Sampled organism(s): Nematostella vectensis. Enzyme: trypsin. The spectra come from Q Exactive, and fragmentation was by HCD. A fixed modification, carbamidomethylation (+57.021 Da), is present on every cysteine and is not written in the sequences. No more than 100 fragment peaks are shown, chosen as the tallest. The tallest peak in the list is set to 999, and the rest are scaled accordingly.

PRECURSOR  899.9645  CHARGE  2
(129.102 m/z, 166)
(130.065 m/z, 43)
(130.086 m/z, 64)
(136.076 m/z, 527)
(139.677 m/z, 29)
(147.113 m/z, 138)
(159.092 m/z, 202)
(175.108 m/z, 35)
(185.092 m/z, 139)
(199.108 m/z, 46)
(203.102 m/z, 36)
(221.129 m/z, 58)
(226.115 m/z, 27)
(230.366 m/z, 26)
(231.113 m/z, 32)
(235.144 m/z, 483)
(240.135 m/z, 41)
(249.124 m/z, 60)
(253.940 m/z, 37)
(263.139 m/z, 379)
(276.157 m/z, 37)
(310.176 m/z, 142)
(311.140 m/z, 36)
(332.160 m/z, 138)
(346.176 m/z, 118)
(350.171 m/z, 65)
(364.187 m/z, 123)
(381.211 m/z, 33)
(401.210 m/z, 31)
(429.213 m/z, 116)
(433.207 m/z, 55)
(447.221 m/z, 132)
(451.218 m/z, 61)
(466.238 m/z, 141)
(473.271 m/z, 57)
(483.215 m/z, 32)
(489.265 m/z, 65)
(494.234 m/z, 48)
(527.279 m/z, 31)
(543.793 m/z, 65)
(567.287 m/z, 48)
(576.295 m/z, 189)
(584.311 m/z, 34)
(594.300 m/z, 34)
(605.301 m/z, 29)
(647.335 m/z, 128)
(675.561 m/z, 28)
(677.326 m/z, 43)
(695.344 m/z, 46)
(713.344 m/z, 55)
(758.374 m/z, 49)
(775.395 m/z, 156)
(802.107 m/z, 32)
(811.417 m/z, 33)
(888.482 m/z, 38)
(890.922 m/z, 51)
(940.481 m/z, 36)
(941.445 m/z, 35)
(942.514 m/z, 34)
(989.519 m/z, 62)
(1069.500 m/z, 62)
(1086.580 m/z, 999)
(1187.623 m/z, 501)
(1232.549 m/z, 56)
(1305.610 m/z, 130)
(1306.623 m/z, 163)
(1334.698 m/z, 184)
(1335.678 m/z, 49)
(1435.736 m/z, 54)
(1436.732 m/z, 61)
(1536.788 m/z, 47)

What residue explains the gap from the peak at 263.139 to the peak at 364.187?
They sit 101.048 apart, and that matches threonine (T) (residue mass 101.048).

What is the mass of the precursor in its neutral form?
A neutral mass of 1797.914 Da follows from (m/z − 1.00728) × 2.

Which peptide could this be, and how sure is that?
* YVTTFTPTIQASGGVEK: high, 99%

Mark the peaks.
147.113: y1+ | 276.157: y2+ | 489.265: y5+ | 576.295: y6+ | 647.335: y7+ | 775.395: y8+ | 888.482: y9+ | 989.519: y10+ | 1086.580: y11+ | 543.793: y11++ | 1187.623: y12+ | 1334.698: y13+ | 1435.736: y14+ | 1536.788: y15+ | 263.139: b2+ | 364.187: b3+ | 713.344: b6+ | 129.102: y1-H2O+ | 130.086: y1-NH3+ | 758.374: y8-NH3+ | 346.176: b3-H2O+ | 447.221: b4-H2O+ | 594.300: b5-H2O+ | 695.344: b6-H2O+ | 235.144: a2+ | 175.108: internal TT-CO | 185.092: internal TT-H2O | 199.108: internal TP | 203.102: internal TT | 221.129: internal TF-CO | 231.113: internal TF-H2O | 249.124: internal TF | 332.160: internal TTF-H2O | 350.171: internal TTF | 451.218: internal TTFT | 136.076: immonium Y | 1436.732: y14+ isotope

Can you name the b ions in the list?
b2, b3 and b6.